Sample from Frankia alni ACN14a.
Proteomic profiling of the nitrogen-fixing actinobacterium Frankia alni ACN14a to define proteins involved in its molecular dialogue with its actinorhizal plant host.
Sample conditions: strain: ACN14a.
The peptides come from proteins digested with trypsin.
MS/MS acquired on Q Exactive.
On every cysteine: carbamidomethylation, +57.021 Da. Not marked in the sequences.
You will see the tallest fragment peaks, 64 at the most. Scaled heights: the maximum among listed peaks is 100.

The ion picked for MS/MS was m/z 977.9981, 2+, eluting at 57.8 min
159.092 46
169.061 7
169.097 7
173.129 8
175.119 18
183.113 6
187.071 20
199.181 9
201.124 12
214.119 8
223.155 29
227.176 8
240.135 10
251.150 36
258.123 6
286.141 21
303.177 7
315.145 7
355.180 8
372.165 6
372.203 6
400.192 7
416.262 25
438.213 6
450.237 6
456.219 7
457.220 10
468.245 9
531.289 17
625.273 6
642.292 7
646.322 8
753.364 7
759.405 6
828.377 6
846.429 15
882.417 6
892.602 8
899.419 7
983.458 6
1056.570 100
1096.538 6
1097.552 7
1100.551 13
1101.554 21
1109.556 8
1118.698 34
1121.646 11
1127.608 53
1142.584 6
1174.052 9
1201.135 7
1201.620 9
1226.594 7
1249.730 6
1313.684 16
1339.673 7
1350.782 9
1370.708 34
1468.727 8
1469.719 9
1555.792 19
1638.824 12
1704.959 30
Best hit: AAAWGQGWAPLSIDDLGAR
Est. probability: 0.90
Lower-ranked matches: -
Modified residues: none; Calculated monoisotopic mass: 1953.9697 Da; Precursor error: +6.1 ppm; Share of listed intensity explained: 55%; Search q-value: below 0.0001; Taxon: Frankia alni; Measured neutral mass: 1953.982 Da; Residues the ladder does not order: P10-L11, G17-A18
Ions assigned:
  159.092 imm. W
  169.097 internal-AP
  173.129 internal-LS-CO
  175.119 y1
  183.113 internal-LS-H2O
  201.124 internal-LS
  214.119 b3
  258.123 internal-AW
  286.141 internal-DLG
  303.177 y3
  315.145 internal-AWG
  355.180 internal-WAP
  372.165 internal-WGQ
  416.262 y4
  457.220 b5
  531.289 y5
  625.273 b7-NH3
  646.322 y6
  759.405 y7
  828.377 b8
  846.429 y8
  899.419 b9
  1056.570 y10
  1109.556 b11
  1127.608 y11
  1313.684 y12
  1370.708 y13
  1555.792 y15